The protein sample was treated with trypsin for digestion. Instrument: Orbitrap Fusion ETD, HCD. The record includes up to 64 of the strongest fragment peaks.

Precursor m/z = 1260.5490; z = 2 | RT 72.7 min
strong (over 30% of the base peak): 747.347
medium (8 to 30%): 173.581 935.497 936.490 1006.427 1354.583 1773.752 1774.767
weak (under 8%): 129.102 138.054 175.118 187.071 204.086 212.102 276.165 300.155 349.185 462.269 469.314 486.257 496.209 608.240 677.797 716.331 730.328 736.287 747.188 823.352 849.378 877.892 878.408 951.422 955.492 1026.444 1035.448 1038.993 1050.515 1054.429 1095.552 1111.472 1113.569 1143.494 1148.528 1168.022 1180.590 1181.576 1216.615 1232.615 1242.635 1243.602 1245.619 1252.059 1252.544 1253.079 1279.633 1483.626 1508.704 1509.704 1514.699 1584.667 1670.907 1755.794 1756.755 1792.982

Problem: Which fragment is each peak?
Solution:
175.118: y1
187.071: b2
212.102: int PN
276.165: y2
300.155: b3
608.240: int PNHGSD
677.797: y13(2+)
730.328: y7-17
747.347: y7
823.352: b8
849.378: y16(2+)
877.892: y17(2+)
951.422: y18(2+)
1006.427: y10
1054.429: y20(2+)
1143.494: y11
1148.528: b11-18
1252.059: parent-17(2+)
1354.583: y13
1483.626: y14
1514.699: b14
1584.667: y15
1756.755: b17-17
1773.752: b17
1774.767: b17 13C

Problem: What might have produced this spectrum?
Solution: GELLGC(mmts)FGLTEPNHGSDPGGMETR
Confidence: 0.99